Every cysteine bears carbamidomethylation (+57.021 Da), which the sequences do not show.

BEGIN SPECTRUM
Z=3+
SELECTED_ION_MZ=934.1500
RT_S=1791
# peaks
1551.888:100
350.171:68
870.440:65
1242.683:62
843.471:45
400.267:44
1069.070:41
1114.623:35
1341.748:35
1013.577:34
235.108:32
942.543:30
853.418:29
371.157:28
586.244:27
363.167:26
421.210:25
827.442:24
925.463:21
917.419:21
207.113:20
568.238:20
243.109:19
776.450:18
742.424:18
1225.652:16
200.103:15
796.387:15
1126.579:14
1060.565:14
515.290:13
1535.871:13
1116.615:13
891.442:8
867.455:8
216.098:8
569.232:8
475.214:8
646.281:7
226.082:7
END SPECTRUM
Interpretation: SVYAQNPSGESQPLVQTAVTNIDRPK via the M+1 peak
Assignment confidence: likely
Could also be: SVYAQN[+0.9840]PSGESQPLVQTAVTNIDRPK - unlikely
From protein: Fibronectin (FN1, P02751) | Position in protein: 1702-1727 | Species: Homo sapiens
Assignments (first sequence):
ion	m/z
int AQ	200.103
int YA-CO	207.113
int SQ	216.098
int YA	235.108
int QN	243.109
b3	350.171
int YAQ	363.167
int PSGE	371.157
y3	400.267
b4	421.210
y4	515.290
b6-NH3	646.281
y6	742.424
y14^2+	776.450
y7	843.471
y8	942.543
y9	1013.577
y20-NH3^2+	1060.565
y20^2+	1069.070
y10	1114.623
y23^2+	1225.652
y11	1242.683
y12	1341.748
y14	1551.888

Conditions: Taxonomy: Homo sapiens. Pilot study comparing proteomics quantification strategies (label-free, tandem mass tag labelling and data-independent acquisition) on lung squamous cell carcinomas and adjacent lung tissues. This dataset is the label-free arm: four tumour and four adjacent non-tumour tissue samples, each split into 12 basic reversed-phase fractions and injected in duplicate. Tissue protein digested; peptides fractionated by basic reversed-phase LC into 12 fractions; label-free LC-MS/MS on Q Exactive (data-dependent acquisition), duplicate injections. The sample: material: lung tissue; clinical group: lung squamous cell carcinoma tumor; method: label-free LC-MS/MS, Q Exactive, basic reversed-phase fractionation; fraction: bRPLC fraction 06. Peptide fragmentation: HCD.